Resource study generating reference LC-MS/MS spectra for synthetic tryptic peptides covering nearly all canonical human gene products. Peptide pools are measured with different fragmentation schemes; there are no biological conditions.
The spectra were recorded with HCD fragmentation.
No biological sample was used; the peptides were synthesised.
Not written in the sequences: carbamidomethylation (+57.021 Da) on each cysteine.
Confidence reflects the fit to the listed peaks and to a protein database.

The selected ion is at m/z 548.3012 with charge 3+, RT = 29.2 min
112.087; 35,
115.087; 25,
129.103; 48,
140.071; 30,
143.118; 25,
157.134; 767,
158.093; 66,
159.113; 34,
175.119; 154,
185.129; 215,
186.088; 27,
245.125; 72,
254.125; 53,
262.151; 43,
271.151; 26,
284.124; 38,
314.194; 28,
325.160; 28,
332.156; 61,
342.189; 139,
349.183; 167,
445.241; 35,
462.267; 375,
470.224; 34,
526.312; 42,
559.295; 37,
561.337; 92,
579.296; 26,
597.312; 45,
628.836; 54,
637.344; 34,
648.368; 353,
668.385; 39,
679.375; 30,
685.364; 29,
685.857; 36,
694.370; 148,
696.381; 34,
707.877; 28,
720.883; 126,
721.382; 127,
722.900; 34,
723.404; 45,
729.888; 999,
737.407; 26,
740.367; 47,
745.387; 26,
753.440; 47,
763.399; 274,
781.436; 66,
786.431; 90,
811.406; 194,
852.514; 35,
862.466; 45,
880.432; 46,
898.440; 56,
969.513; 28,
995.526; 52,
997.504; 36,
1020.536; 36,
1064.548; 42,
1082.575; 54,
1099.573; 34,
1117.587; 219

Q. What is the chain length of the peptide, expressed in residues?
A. Its length is 16 residues.

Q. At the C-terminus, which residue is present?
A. Arginine, R.

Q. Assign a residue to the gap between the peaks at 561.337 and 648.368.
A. Taking the difference yields 87.031, in agreement with serine (S), residue mass 87.032.

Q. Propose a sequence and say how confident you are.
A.
1. ALANRPGTVDSVLSSR | 0.99

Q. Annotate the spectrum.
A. 729.888 y14²⁺, 157.134 a2, 462.267 y4, 648.368 y6, 763.399 y7, 1117.587 y11, 185.129 b2, 349.183 y3, 175.119 y1, 694.370 y13²⁺, 342.189 internal-ANR, 721.382 y14-H2O²⁺+i, 720.883 y14-H2O²⁺, 561.337 y5, 786.431 y15²⁺, 245.125 y2-NH3, 158.093 y1-NH3, 781.436 b8, 332.156 y3-NH3, 628.836 y12-NH3²⁺, 995.526 b10, 753.440 a8, 862.466 y8, 262.151 y2, 526.312 b5, 1064.548 b11-H2O, 559.295 y11²⁺, 685.857 y13-NH3²⁺, 1020.536 y10, 445.241 y4-NH3, 112.087 imm R-NH3, 637.344 y12²⁺, 1099.573 y11-H2O, 470.224 internal-PGTVD, 685.364 y13-H2O²⁺, 186.088 internal-AN, 271.151 internal-NR, 745.387 y7-H2O

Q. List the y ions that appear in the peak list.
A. y1, y2, y3, y4, y5, y6, y7, y8, y10, y11, y12, y13, y14 and y15.

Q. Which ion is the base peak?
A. The signal at m/z 729.888 corresponds to y14²⁺, namely the last 14 residues (ANRPGTVDSVLSSR), charge 2+.

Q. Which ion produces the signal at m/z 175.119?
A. m/z 175.119: y1, the last residue (R), charge 1+.